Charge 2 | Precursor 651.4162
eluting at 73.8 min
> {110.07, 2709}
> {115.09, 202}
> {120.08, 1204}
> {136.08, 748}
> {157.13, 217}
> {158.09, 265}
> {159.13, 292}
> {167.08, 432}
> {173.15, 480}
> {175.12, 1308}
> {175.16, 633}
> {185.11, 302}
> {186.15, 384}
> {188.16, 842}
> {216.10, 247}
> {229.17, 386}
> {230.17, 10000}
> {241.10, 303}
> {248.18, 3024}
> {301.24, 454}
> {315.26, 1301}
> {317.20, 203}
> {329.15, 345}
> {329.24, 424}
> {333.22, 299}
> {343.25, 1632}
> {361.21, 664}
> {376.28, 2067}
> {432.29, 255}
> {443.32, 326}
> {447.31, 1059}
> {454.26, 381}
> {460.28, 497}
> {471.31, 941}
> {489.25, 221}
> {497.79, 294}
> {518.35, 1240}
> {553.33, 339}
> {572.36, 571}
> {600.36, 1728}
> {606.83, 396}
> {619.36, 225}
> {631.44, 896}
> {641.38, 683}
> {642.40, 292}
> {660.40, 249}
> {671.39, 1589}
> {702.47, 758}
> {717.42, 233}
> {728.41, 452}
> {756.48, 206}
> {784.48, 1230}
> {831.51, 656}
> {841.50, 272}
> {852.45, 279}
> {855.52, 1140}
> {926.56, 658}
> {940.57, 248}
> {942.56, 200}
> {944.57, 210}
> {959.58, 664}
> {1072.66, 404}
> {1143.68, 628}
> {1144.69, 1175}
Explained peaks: [(376.28, "y1+"), (447.31, "y2+"), (518.35, "y3+"), (631.44, "y4+"), (702.47, "y5+"), (831.51, "y6+"), (959.58, "y7+"), (343.25, "b1+"), (471.31, "b2+"), (600.36, "b3+"), (671.39, "b4+"), (784.48, "b5+"), (855.52, "b6+"), (926.56, "b7+"), (315.26, "a1+"), (443.32, "a2+"), (572.36, "a3+"), (756.48, "a5+"), (329.15, "internal QEA"), (230.17, "intact tag")]
Interpretation: [+229.1629]-LQEALAAK[+229.1629], probability 0.99
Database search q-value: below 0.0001
Source protein: Golgin subfamily A member 3 (GOLGA3, Q08378)
Precursor neutral mass: 1300.818 Da

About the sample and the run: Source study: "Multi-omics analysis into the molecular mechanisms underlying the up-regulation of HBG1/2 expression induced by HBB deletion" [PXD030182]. The sample material stems from Homo sapiens. The sample: strain: HUDEP2; material: cells; mixed conditions: wild type and HBB knockout. Proteins were proteolysed with trypsin. How were the spectra acquired? On LTQ Orbitrap, using HCD.